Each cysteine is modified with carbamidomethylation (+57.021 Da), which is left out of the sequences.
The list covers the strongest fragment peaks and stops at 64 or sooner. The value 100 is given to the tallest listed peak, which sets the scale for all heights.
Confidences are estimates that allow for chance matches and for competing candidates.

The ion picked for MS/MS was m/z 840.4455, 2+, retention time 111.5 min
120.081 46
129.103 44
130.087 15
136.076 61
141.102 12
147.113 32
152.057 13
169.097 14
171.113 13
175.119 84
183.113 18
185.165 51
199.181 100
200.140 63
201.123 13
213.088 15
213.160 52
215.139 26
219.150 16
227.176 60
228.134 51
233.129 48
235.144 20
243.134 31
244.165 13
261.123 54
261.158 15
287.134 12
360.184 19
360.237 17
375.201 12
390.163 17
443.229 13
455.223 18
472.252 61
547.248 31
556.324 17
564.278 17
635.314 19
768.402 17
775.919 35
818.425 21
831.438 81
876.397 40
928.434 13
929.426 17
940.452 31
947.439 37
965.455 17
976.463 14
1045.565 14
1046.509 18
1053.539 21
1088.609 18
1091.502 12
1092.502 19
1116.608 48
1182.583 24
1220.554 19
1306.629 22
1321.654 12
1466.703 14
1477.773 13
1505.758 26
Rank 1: ELVREITGFAPYER - 0.99
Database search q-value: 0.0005
Matched peaks: 120.081 = F immonium, 136.076 = Y immonium, 175.119 = y1, 215.139 = a2, 243.134 = b2, 287.134 = y2-NH3, 390.163 = int PYE, 547.248 = y4-NH3, 564.278 = y4, 635.314 = y5, 775.919 = y13++, 831.438 = parent-H2O++, 940.452 = y8, 1045.565 = b9, 1053.539 = y9, 1088.609 = a10, 1116.608 = b10, 1182.583 = y10, 1321.654 = y11-NH3, 1477.773 = a13, 1505.758 = b13

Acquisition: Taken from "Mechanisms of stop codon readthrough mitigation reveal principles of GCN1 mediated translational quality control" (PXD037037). The study's record names Caenorhabditis elegans and Homo sapiens. Proteins were cut into peptides with trypsin. Spectra from Q Exactive HF, fragmentation method HCD.